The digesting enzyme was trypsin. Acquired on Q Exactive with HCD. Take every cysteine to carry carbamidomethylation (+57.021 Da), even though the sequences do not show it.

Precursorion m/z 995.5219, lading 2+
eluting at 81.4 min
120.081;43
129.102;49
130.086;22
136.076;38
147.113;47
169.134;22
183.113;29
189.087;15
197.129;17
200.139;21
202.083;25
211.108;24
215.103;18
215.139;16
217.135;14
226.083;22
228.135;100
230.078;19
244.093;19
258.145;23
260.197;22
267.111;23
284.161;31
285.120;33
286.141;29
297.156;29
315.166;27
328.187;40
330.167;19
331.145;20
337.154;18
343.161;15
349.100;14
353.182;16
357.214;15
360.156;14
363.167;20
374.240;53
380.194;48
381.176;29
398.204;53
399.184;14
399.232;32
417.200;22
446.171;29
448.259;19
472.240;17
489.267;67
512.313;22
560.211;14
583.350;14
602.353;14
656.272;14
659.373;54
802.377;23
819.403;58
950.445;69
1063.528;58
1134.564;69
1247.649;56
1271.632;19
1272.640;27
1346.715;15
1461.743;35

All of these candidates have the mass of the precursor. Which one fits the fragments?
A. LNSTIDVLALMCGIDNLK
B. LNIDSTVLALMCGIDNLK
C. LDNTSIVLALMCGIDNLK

A
The counts of b and y ions that match are 15 for A, 13 for B and 13 for C.

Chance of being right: 99%
Interpreted peaks: 129.102 y1-H2O, 130.086 y1-NH3, 147.113 y1, 189.087 ST internal, 197.129 TI-H2O internal, 200.139 a2, 202.083 NS internal, 211.108 b2-NH3, 215.103 DV internal, 215.139 TI internal, 228.135 b2, 230.078 DN internal, 260.197 y2, 286.141 GID internal, 297.156 b3-H2O, 315.166 b3, 328.187 IDV internal, 330.167 TID internal, 331.145 CGI internal, 343.161 IDN internal, 349.100 MCG internal, 357.214 y3-NH3, 374.240 y3, 398.204 b4-H2O, 399.184 b4-NH3, 417.200 STID internal, 446.171 CGID internal, 472.240 y4-NH3, 489.267 y4, 602.353 y5, 659.373 y6, 802.377 y7-NH3, 819.403 y7, 950.445 y8, 1063.528 y9, 1134.564 y10, 1247.649 y11, 1346.715 y12, 1461.743 y13